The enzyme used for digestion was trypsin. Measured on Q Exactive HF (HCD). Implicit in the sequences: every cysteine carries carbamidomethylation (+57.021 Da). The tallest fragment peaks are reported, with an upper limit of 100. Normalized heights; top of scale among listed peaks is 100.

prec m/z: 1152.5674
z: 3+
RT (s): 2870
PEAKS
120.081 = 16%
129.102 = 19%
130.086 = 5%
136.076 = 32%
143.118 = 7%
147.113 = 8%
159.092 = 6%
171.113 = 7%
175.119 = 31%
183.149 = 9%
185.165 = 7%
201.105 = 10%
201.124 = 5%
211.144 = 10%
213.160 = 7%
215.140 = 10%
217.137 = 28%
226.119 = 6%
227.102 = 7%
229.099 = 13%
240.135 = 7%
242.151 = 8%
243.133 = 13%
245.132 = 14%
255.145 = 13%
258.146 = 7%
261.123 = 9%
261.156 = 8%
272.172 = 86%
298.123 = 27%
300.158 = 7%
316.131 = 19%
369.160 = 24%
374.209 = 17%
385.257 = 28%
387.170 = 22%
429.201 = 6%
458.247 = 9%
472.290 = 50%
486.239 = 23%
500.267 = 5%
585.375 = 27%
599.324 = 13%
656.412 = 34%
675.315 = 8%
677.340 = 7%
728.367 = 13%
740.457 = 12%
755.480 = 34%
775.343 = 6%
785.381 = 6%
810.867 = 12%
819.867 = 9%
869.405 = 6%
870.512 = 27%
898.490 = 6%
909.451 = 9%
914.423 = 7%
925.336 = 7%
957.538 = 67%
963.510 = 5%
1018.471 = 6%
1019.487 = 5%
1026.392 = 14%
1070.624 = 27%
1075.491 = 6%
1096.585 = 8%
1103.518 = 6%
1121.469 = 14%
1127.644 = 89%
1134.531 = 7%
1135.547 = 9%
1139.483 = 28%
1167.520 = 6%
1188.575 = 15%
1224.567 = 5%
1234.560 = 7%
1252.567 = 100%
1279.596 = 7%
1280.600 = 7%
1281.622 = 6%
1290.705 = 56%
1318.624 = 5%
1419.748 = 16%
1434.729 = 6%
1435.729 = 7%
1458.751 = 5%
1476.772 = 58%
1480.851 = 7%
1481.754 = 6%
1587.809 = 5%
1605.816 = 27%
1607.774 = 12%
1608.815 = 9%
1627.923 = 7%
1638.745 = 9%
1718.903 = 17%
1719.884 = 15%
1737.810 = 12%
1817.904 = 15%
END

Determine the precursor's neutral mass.
3454.680 Da, which is the difference m/z − 1.00728 multiplied by 3.

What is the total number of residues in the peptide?
Length: 31 residues.

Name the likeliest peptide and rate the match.
SFM(+15.99)YNEHTILPMSAVLEGEYGLSDVALSIPR 98%

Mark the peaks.
1252.57 = b10, 1127.64 = y11, 272.17 = y2, 957.54 = y9, 1476.77 = y14, 1290.71 = y12, 472.29 = y4, 656.41 = y6, 755.48 = y7, 136.08 = Imm-Y, 175.12 = y1, 1139.48 = b9, 385.26 = y3, 1605.82 = y15, 585.38 = y5, 1070.62 = y10, 870.51 = y8, 298.12 = PMS-H2O internal, 486.24 = PMSAV internal, 387.17 = PMSA internal, 316.13 = PMS internal, 1718.90 = y16, 120.08 = Imm-F, 1419.75 = y13, 1188.58 = b10-CH4SO, 1121.47 = b9-H2O, 1026.39 = b8, 255.15 = y2-NH3, 243.13 = LE internal, 599.32 = PMSAVL internal, 810.87 = b14-H2O^2+, 1737.81 = b15, 211.14 = LP internal, 215.14 = TI internal, 183.15 = LP-CO internal, 1638.75 = b14, 819.87 = b14^2+, 675.32 = b11^2+, 213.16 = VL internal, 300.16 = LEG internal, 1234.56 = b10-H2O, 258.15 = SAV internal, 143.12 = AV-CO internal, 240.14 = SAV-H2O internal, 185.17 = VL-CO internal, 171.11 = AV internal, 429.20 = LEGE internal, 869.41 = b15^2+, 775.34 = b13-H2O^2+, 1075.49 = b9-CH4SO, 1458.75 = y14-H2O, 1587.81 = y15-H2O, 1224.57 = a10, 201.12 = LS internal

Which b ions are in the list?
b8, b9, b10, b11, b14 and b15.

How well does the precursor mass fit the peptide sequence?
By calculation the m/z is 1152.5669, which means an error of +0.4 ppm.

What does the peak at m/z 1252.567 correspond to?
Ion: b10. m/z: 1252.567. Corresponds to the first 10 residues (SFMYNEHTIL), charge 1+.